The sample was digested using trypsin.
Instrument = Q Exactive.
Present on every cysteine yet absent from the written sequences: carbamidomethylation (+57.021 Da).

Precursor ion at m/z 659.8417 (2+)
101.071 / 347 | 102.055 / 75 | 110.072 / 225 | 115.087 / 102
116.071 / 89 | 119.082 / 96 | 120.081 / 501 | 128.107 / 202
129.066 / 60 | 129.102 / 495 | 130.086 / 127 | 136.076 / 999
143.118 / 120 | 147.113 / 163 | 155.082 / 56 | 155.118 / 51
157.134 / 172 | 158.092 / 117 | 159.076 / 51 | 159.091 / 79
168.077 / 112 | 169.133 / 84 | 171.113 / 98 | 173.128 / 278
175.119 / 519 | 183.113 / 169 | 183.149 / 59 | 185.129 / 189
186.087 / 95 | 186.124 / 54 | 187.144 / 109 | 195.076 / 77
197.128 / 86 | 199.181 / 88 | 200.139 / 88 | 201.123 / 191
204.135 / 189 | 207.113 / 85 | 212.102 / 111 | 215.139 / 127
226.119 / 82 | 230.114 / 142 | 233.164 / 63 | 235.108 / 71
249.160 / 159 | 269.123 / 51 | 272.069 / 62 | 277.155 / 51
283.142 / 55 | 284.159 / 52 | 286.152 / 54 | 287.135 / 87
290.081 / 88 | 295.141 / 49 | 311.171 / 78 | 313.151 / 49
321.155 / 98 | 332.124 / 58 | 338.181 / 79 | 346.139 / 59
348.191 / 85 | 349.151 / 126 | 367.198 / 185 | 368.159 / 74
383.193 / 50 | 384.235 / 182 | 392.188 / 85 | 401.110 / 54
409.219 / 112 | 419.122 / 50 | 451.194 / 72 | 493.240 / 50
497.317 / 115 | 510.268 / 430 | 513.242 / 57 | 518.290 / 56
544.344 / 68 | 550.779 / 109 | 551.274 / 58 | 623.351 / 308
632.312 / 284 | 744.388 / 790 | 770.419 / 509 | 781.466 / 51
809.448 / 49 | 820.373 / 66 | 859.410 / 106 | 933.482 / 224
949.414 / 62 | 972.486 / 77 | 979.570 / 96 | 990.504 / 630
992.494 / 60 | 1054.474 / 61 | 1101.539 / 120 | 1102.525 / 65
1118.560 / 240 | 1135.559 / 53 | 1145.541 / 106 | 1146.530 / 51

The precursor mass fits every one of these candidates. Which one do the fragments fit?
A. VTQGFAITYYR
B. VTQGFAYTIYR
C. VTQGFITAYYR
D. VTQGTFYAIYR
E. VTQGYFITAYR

VTQGYFITAYR, choice E. For the b and y ions, the match counts are 6 for A, 6 for B, 6 for C, 6 for D and 10 for E.

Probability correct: 99%
Annotation:
- 175.119: y1
- 338.181: y2
- 409.219: y3
- 510.268: y4
- 623.351: y5
- 770.419: y6
- 933.482: y7
- 990.504: y8
- 1118.560: y9
- 201.123: b2
- 158.092: y1-NH3
- 321.155: y2-NH3
- 392.188: y3-NH3
- 493.240: y4-NH3
- 972.486: y8-H2O
- 1101.539: y9-NH3
- 550.779: y9-H2O^2+
- 551.274: y9-NH3^2+
- 183.113: b2-H2O
- 311.171: b3-H2O
- 173.128: a2
- 186.087: internal QG
- 187.144: internal IT-CO
- 197.128: internal IT-H2O
- 207.113: internal AY-CO
- 212.102: internal TQ-H2O
- 215.139: internal IT
- 230.114: internal TQ
- 235.108: internal AY
- 269.123: internal TQG-H2O
- 287.135: internal TQG
- 349.151: internal QGY
- 368.159: internal GYF
- 101.071: imm(Q)
- 120.081: imm(F)
- 136.076: imm(Y)